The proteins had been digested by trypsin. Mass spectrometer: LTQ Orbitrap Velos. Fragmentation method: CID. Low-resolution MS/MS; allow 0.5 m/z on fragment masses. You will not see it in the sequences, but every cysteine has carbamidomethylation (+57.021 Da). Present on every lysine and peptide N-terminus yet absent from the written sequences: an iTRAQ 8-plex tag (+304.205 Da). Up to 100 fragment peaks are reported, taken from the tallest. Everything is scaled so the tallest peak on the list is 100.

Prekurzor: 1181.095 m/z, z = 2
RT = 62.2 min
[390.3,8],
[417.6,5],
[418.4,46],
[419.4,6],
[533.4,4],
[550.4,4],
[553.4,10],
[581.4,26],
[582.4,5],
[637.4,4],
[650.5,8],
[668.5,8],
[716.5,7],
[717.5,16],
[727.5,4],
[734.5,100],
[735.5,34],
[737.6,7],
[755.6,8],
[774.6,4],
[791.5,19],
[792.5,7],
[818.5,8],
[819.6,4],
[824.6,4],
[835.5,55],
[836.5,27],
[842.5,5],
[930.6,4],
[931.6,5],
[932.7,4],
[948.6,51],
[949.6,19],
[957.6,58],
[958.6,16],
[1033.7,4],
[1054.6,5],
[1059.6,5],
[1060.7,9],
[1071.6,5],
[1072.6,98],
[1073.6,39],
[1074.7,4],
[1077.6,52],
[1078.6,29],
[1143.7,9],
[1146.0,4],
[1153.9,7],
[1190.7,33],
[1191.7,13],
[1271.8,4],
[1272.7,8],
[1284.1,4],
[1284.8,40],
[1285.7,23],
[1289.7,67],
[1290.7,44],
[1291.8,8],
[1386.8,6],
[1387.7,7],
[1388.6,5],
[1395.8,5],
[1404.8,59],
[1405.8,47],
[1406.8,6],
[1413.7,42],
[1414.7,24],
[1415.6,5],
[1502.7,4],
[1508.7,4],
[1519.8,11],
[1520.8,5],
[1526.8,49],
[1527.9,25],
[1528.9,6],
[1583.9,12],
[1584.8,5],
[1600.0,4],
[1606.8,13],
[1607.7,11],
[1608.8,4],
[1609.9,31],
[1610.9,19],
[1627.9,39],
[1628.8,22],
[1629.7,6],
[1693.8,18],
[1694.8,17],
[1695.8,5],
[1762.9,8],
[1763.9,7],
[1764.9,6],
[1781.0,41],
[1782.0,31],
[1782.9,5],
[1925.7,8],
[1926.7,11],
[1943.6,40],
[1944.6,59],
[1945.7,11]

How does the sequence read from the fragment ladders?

Precursor neutral mass is 2360.175 Da (m/z 1181.095, charge state 2+).

y series (read from the C-terminus; start 19.018, water plus a proton):
y(n) 550.4: +531.4 = a gap consistent with K(+304.21) + V
y(n) 637.4: +87.0 = S
y(n) 734.5: +97.1 = P
y(n) 835.5: +101.0 = T
y(n) 948.6: +113.1 = L/I
y(n) 1077.6: +129.0 = E
y(n) 1190.7: +113.1 = L/I
y(n) 1289.7: +99.0 = V
y(n) 1404.8: +115.1 = D
y(n) 1519.8: +115.0 = D
y(n) 1606.8: +87.0 = S
y(n) 1693.8: +87.0 = S
y(n) 1781.0: +87.2 = S
From the final y ion to the whole peptide (MH+): 580.2 = a gap consistent with E + F, or E + M(+15.99), or L/I + Y, after taking off the terminal +304.21

Reading from the N-terminal end, the b series starts at a proton (1.007):
b1 418.4: +417.4 = L/I with the terminal +304.21
b2 581.4: +163.0 = Y
b3 668.5: +87.1 = S
b4 755.6: +87.1 = S
b5 842.5: +86.9 = S
b6 957.6: +115.1 = D
b7 1072.6: +115.0 = D
b9 1284.8: +212.2 = a gap consistent with D + P, or L/I + V
b10 1413.7: +128.9 = E
b11 1526.8: +113.1 = L/I
b12 1627.9: +101.1 = T

These steps get as far as LYSSSDDVLELTPS(531.4 Da), leaving the gaps open. I and L are not distinguished.

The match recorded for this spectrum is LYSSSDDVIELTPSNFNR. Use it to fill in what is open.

531.4 = NFNR (calculated 531.255)
Total: 2360.180 Da calculated, 2360.175 Da from the precursor.

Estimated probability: 0.99
Ions assigned: 734.5 [y6] | 1072.6 [b7] | 1289.7 [y11] | 1404.8 [y12] | 957.6 [b6] | 835.5 [y7] | 1077.6 [y9] | 948.6 [y8] | 1526.8 [b11] | 1405.8 [y12 M+1] | 418.4 [b1] | 1290.7 [y11 M+1] | 1413.7 [b10] | 1781.0 [y16] | 1284.8 [b9] | 1073.6 [b7 M+1] | 1627.9 [b12] | 735.5 [y6 M+1] | 1190.7 [y10] | 1782.0 [y16 M+1] | 1609.9 [b12-H2O] | 1078.6 [y9 M+1] | 836.5 [y7 M+1] | 581.4 [b2] | 1527.9 [b11 M+1] | 1414.7 [b10 M+1] | 1285.7 [b9 M+1] | 1628.8 [b12 M+1] | 949.6 [y8 M+1] | 1610.9 [b12-H2O M+1] | 1693.8 [y15] | 1694.8 [y15 M+1] | 958.6 [b6 M+1] | 717.5 [y6-NH3] | 1191.7 [y10 M+1] | 1606.8 [y14] | 1607.7 [y14 M+1] | 1519.8 [y13] | 553.4 [a2] | 1060.7 [y9-NH3] | 1143.7 [a8] | 650.5 [b3-H2O] | 818.5 [y7-NH3] | 755.6 [b4] | 1762.9 [y16-H2O] | 390.3 [a1] | 668.5 [b3] | 1272.7 [y11-NH3] | 1387.7 [y12-NH3] | 737.6 [b4-H2O] | 716.5 [y6-H2O] | 1386.8 [y12-H2O] | 582.4 [b2 M+1] | 842.5 [b5] | 931.6 [y8-NH3] | 1520.8 [y13 M+1] | 1059.6 [y9-H2O] | 1054.6 [b7-H2O] | 1395.8 [b10-H2O] | 1388.6 [y12-NH3 M+1] | 1271.8 [y11-H2O] | 819.6 [y7-NH3 M+1] | 1502.7 [y13-NH3] | 1600.0 [a12] | 637.4 [y5] | 930.6 [y8-H2O] | 824.6 [b5-H2O] | 550.4 [y4] | 727.5 [a4] | 533.4 [y4-NH3]